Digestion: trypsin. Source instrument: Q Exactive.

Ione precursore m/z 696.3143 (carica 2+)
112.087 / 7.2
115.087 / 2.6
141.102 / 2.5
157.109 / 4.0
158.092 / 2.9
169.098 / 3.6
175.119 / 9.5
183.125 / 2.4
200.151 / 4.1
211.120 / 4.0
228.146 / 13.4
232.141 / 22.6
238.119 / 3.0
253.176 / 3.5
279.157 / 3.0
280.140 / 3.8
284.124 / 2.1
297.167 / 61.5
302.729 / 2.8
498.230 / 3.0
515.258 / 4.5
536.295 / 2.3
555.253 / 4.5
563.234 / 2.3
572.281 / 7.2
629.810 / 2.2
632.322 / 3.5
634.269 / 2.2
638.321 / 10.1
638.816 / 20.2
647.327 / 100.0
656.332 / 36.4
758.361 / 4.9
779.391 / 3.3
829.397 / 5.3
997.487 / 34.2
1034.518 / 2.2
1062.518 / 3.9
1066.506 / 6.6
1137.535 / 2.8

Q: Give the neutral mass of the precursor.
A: Mass (neutral) 1390.614 Da, computed as (m/z − 1.00728) × 2.

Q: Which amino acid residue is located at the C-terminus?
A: R (arginine).

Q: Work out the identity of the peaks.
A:
112.09: immonium R-NH3
141.10: int(PA-CO)
157.11: y1-H2O
158.09: y1-NH3
169.10: int(PA)
175.12: y1
200.15: a2
211.12: b2-NH3
228.15: b2
232.14: y2
284.12: int(PGE)
297.17: b3-H3PO4
498.23: y5-NH3
515.26: y5
536.30: b6-H3PO4
555.25: y6-NH3
563.23: b5
572.28: y6
634.27: b6
647.33: precursor-H3PO4²⁺
758.36: y7
779.39: b8-H3PO4
829.40: y8
997.49: y10
1062.52: b11-H3PO4
1066.51: y11-H3PO4

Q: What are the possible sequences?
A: RAS[+79.9663]PAAWGPGEGR
Match probability: 0.99

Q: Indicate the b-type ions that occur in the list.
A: b2, b5 and b6.

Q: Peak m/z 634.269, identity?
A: m/z 634.269 = b6; the first 6 residues (RASPAA), charge 1+.

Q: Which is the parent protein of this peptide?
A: Translation initiation factor 4B (NCU00457, Q7RXY7), residues 253 to 265.

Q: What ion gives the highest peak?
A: For m/z 647.327, the assignment is precursor-H3PO4²⁺: the whole peptide after loss of phosphoric acid.